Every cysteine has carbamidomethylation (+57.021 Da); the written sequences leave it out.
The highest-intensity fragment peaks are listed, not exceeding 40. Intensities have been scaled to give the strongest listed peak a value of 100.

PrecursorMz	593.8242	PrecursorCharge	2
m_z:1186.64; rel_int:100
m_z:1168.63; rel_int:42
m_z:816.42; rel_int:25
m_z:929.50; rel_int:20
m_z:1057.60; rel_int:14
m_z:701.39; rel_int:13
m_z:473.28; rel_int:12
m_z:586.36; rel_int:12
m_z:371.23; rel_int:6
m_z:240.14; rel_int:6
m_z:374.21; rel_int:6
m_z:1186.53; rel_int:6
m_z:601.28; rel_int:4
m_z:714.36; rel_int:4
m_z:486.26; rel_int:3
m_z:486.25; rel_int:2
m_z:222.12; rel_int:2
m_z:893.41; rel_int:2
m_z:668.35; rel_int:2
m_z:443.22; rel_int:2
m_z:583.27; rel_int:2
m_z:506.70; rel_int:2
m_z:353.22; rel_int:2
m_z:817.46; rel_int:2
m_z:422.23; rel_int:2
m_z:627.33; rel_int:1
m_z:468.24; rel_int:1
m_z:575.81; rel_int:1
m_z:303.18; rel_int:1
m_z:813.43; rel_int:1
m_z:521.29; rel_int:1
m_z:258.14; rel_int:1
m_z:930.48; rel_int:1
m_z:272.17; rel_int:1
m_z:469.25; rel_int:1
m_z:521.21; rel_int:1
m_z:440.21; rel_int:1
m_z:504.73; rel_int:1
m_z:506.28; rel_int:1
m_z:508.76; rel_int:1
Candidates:
* EKLDDIVAQR | 0.99
Modifications: none
Molecular formula: C50H87N15O18
Error: -1.3 ppm
Intensity explained: 72%
Bond coverage: 8 of 9
From protein: U1 SNP1-associating protein 1 (USA1, Q03714)
What each peak is:
m_z:1186.64; rel_int:100; ion:parent
m_z:1168.63; rel_int:42; ion:?
m_z:816.42; rel_int:25; ion:y7
m_z:929.50; rel_int:20; ion:y8
m_z:1057.60; rel_int:14; ion:y9
m_z:701.39; rel_int:13; ion:y6
m_z:473.28; rel_int:12; ion:y4
m_z:586.36; rel_int:12; ion:y5
m_z:371.23; rel_int:6; ion:?
m_z:240.14; rel_int:6; ion:b2-H2O
m_z:374.21; rel_int:6; ion:y3
m_z:1186.53; rel_int:6; ion:?
m_z:601.28; rel_int:4; ion:b5
m_z:714.36; rel_int:4; ion:b6
m_z:486.26; rel_int:3; ion:?
m_z:486.25; rel_int:2; ion:?
m_z:222.12; rel_int:2; ion:?
m_z:893.41; rel_int:2; ion:?
m_z:668.35; rel_int:2; ion:?
m_z:443.22; rel_int:2; ion:?
m_z:583.27; rel_int:2; ion:b5-H2O
m_z:506.70; rel_int:2; ion:?
m_z:353.22; rel_int:2; ion:b3-H2O
m_z:817.46; rel_int:2; ion:?
m_z:422.23; rel_int:2; ion:?
m_z:627.33; rel_int:1; ion:?
m_z:468.24; rel_int:1; ion:b4-H2O
m_z:575.81; rel_int:1; ion:?
m_z:303.18; rel_int:1; ion:y2
m_z:813.43; rel_int:1; ion:b7
m_z:521.29; rel_int:1; ion:?
m_z:258.14; rel_int:1; ion:b2
m_z:930.48; rel_int:1; ion:?
m_z:272.17; rel_int:1; ion:?
m_z:469.25; rel_int:1; ion:?
m_z:521.21; rel_int:1; ion:?
m_z:440.21; rel_int:1; ion:?
m_z:504.73; rel_int:1; ion:?
m_z:506.28; rel_int:1; ion:?
m_z:508.76; rel_int:1; ion:?

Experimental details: Source organism: Saccharomyces cerevisiae. Recorded for this sample: strain: BY4741; material: isolated vacuoles; genotype: vps35 deletion; time: stationary phase. Proteins were subjected to digestion with trypsin. What were the spectra measured on? timsTOF Pro.